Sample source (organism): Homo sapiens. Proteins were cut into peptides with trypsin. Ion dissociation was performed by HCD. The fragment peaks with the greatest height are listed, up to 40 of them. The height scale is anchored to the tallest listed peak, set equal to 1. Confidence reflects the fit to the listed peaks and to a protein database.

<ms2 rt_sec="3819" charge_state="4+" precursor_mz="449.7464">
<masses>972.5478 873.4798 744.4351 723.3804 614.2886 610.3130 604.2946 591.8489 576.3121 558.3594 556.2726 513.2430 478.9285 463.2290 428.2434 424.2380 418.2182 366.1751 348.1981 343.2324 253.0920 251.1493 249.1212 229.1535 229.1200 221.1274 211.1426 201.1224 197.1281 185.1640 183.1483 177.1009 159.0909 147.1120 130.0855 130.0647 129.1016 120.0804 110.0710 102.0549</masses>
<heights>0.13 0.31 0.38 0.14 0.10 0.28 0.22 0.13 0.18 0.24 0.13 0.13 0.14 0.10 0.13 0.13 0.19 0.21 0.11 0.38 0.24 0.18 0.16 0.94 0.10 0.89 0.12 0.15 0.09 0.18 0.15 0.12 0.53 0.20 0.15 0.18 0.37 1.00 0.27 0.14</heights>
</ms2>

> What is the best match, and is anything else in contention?
TFLHDPLVEWSKPVK
Assignment confidence: 99%

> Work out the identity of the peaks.
Imm-E	102.0549
Imm-H	110.0710
Imm-F	120.0804
y1-H2O	129.1016
y1-NH3	130.0855
y1	147.1120
Imm-W	159.0909
int PL-CO	183.1483
int PV	197.1281
int PL	211.1426
a2	221.1274
y2-NH3	229.1535
b2	249.1212
int LH	251.1493
int HD	253.0920
y3	343.2324
int LHD	366.1751
y7-H2O++	428.2434
int LHDP	463.2290
y12+++	478.9285
int FLHD	513.2430
y5	558.3594
y10++	591.8489
b5	614.2886
y6	744.4351
y7	873.4798
y8	972.5478

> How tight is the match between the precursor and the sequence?
The theoretical m/z is 449.7490, which gives an error of -5.8 ppm.

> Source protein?
Serine/threonine-protein kinase ATR (ATR, Q13535), residues 2556 to 2570.

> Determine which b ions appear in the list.
b2 and b5.

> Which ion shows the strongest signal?
mz=120.0804; ion=Imm-F; description=the immonium ion of phenylalanine